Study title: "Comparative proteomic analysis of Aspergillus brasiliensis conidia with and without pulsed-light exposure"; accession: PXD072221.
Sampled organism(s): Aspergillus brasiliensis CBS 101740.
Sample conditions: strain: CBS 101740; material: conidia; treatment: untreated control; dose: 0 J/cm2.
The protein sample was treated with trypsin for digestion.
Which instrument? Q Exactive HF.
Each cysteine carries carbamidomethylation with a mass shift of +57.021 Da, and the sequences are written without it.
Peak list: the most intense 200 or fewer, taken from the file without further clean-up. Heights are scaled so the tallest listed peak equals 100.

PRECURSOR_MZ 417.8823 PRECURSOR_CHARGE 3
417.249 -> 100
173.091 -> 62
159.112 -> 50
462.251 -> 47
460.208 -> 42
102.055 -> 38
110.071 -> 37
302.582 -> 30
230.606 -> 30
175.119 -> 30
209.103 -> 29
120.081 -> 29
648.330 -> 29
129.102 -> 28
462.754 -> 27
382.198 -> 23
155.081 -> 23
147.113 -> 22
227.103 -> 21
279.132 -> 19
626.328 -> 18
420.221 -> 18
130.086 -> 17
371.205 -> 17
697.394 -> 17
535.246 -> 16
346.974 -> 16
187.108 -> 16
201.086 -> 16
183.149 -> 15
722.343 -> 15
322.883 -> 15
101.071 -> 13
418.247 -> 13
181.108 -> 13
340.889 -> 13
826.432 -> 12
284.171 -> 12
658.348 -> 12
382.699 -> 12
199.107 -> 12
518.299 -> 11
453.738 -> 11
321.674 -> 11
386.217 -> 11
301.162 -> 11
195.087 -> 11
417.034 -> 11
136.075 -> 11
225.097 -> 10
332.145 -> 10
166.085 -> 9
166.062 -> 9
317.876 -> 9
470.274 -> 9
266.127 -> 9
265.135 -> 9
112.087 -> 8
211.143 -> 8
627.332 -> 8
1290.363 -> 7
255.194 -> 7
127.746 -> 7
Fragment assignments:
a2: 173.091
y8^2: 462.251
immonium E: 102.055
immonium H: 110.071
y1-H2O: 129.102
y8^2 iso1: 462.754
y1: 147.113
y1-NH3: 130.086
y3: 371.205
y6: 697.394
b2: 201.086
y7: 826.432
y2: 284.171
y8-NH3^2: 453.738
y4: 470.274
Best hit: AEGAPENLVSHK (prob. 99%)
PTMs: none
Molecular formula: C53H86N16O19
Monoisotopic mass: 1250.6255 Da
Error: -0.4 ppm
Intensity explained: 30%
Cleavages seen: 8 of 11
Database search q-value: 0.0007
From protein: Glucose-6-phosphate isomerase (ASPBRDRAFT_43188, A0A1L9UJF7)
Position in protein: 452-463
Neutral mass: 1250.625 Da